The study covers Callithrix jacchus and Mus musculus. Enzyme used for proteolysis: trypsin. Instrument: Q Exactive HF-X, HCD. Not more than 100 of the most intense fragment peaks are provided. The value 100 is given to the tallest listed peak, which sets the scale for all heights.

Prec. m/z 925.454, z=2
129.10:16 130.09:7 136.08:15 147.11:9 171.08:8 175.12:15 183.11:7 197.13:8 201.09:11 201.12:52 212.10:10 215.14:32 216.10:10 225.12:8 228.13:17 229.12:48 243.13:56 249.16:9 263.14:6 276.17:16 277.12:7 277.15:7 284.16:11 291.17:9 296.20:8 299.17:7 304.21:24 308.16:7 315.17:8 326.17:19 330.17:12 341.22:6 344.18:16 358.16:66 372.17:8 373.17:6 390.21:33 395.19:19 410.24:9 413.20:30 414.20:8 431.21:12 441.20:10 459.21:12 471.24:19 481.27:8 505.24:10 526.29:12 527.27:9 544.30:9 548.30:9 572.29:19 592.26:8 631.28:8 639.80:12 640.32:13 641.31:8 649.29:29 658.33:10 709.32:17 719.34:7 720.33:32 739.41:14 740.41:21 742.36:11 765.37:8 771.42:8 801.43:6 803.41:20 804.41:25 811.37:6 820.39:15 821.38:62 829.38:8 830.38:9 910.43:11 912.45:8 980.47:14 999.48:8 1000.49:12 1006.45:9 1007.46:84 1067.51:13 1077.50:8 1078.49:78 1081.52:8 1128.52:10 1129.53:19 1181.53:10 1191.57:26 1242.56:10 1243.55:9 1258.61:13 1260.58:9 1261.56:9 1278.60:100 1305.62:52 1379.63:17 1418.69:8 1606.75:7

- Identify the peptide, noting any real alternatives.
  DLELTPNSGTLC[Carboxymethyl]GSLSGK
Match confidence: 90%

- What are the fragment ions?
  y1-H2O = 129.10, y1-NH3 = 130.09, y1 = 147.11, a2 = 201.12, b2 = 229.12, y3 = 291.17, int ELT-H2O = 326.17, a3 = 330.17, int ELT = 344.18, b3 = 358.16, b4 = 471.24, y6 = 548.30, b5 = 572.29, y13-NH3++ = 631.28, y13++ = 639.80, y7 = 709.32, b7-H2O = 765.37, y10 = 980.47, y11 = 1067.51, y13-H2O = 1260.58, y13-NH3 = 1261.56, y13 = 1278.60, y14 = 1379.63

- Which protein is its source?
  MAGUK p55 scaffold protein 2 (MPP2, A0A5F4WME0, Callithrix jacchus), residues 342 to 359.

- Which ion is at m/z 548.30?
  m/z 548.30 is due to y6, that is, the last 6 residues (GSLSGK), charge 1+.

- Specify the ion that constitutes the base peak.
  The ion at m/z 1278.60 is y13, corresponding to the last 13 residues (PNSGTLCGSLSGK), charge 1+.